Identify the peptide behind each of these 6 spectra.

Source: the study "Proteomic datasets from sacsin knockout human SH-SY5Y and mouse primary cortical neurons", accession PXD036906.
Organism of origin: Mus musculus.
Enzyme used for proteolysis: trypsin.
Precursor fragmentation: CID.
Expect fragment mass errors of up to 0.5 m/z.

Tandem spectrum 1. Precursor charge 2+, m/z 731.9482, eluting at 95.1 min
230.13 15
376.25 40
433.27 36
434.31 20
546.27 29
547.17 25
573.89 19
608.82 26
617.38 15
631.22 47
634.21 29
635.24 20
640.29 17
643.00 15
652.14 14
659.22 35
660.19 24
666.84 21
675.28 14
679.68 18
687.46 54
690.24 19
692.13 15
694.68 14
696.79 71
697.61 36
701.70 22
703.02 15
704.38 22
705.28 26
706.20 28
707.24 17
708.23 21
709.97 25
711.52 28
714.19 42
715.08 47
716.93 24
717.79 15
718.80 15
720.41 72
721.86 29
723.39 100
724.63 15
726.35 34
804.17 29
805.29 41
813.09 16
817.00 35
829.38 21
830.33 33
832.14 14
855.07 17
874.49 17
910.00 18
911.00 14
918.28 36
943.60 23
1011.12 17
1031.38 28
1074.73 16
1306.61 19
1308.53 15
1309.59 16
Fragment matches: 376.25 -> y1, 433.27 -> y2, 546.27 -> y3, 634.21 -> b3, 659.22 -> y4, 804.17 -> b5, 829.38 -> y6
ID: (tmt)-C(cam)MLGLLLGK(tmt) (0.90)
Molecular formula: C60[13C]8H121N13[15N]2O15S2
Bonds covered: 5 of 8
Residues the ladder does not order: C1-L3, G4-L5

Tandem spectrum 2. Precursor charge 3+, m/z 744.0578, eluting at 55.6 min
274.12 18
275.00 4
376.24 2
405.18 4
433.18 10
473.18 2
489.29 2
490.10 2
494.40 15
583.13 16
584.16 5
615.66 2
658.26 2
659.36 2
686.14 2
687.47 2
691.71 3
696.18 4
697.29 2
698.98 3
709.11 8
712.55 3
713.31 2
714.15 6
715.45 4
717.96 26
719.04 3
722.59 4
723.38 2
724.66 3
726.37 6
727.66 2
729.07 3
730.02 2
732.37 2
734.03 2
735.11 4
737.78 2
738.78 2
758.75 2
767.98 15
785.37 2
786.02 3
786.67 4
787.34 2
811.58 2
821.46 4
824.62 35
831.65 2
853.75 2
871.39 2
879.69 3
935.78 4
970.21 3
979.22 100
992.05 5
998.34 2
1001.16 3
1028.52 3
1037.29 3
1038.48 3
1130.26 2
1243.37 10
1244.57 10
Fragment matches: 274.12 -> y2, 494.40 -> y9++, 583.13 -> y5, 584.16 -> y5 iso1, 696.18 -> y6, 697.29 -> y6 iso1, 767.98 -> b12++, 824.62 -> b13++, 979.22 -> b16++, 1028.52 -> b17++, 1243.37 -> b9
ID: (tmt)-QLSWNAAQDPGHLPPDVR (0.90)
Molecular formula: C96[13C]4H153N28[15N]O29
Bonds covered: 5 of 17
Residues the ladder does not order: Q1-D9, P10-H12, P14-D16

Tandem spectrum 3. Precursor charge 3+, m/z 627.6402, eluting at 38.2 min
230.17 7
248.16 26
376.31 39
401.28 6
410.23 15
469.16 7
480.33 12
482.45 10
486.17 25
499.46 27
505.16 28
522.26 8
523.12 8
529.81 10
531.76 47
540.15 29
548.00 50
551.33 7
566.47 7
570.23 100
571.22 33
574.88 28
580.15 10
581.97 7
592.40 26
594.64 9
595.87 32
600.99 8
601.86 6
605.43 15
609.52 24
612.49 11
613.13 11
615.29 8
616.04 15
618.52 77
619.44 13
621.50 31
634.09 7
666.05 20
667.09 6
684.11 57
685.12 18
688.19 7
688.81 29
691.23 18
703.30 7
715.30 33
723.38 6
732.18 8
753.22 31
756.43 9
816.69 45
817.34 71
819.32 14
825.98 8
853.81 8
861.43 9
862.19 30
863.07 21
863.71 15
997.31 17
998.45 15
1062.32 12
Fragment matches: 230.17 -> b3++, 376.31 -> y1, 410.23 -> y5++, 482.45 -> b7++, 505.16 -> y2, 531.76 -> b8++, 540.15 -> y7++, 595.87 -> b9++, 615.29 -> b10-H2O++, 688.81 -> b11++, 691.23 -> y4, 753.22 -> b12++, 819.32 -> y5, 1062.32 -> b8
ID: (tmt)-DGGTENC(cam)VQGEEK(tmt) (0.99)
Molecular formula: C70[13C]8H127N19[15N]2O30S
Bonds covered: 7 of 12
Residues the ladder does not order: D1-G3, T4-N6, G10-E11

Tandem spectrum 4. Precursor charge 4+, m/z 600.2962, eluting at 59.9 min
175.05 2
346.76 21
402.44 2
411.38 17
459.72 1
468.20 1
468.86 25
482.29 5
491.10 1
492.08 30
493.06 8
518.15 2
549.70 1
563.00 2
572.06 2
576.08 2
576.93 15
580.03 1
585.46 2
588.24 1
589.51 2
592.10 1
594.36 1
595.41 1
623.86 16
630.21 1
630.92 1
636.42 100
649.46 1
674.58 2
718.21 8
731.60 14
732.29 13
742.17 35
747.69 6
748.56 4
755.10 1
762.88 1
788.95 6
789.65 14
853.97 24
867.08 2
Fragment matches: 346.76 -> y5++, 411.38 -> y6++, 468.86 -> y7++, 482.29 -> b6++, 492.08 -> b2, 493.06 -> b2 iso1, 576.93 -> y9++, 623.86 -> b9++, 636.42 -> y16+++, 718.21 -> y12++, 732.29 -> b11++, 742.17 -> b17+++, 789.65 -> b12++, 853.97 -> b13++
ID: (tmt)-FDAPFRPADTDDEVRFDR (0.99)
Molecular formula: C103[13C]4H157N28[15N]O34
Bonds covered: 7 of 17
Residues the ladder does not order: F1-D2, A3-R6, P7-D9, T10-D11, V14-D17

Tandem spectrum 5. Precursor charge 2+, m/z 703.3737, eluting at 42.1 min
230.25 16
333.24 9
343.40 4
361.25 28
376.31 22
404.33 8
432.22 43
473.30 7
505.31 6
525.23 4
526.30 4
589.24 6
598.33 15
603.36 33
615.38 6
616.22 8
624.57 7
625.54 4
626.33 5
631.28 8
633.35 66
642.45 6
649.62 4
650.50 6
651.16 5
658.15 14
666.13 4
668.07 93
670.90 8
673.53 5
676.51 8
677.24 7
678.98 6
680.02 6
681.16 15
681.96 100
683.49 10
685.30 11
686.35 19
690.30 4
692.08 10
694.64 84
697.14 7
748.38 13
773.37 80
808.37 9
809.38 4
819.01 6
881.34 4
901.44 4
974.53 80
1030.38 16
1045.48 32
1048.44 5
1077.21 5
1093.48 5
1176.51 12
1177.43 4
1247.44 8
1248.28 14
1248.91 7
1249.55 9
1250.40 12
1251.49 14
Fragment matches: 333.24 -> a1, 361.25 -> b1, 376.31 -> y1, 404.33 -> a2, 432.22 -> b2, 505.31 -> y2, 615.38 -> y3-H2O, 633.35 -> y3, 694.64 -> p-H2O++, 748.38 -> y4, 773.37 -> b5, 901.44 -> b6, 974.53 -> y6, 1030.38 -> b7, 1045.48 -> y7
ID: (tmt)-MAPEDQEK(tmt) (0.99)
Molecular formula: C54[13C]8H102N12[15N]2O20S
Bonds covered: 6 of 7
Residues the ladder does not order: P3-E4

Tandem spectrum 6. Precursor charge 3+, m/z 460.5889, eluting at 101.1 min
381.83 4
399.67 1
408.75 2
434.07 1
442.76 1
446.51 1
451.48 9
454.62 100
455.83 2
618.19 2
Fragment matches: 381.83 -> y6++, 451.48 -> y3, 454.62 -> p-H2O+++
ID: (tmt)-DWSPTLYIR (0.90)
Molecular formula: C62[13C]4H99N14[15N]O17
Bonds covered: 2 of 8
Residues the ladder does not order: D1-S3, P4-L6, Y7-R9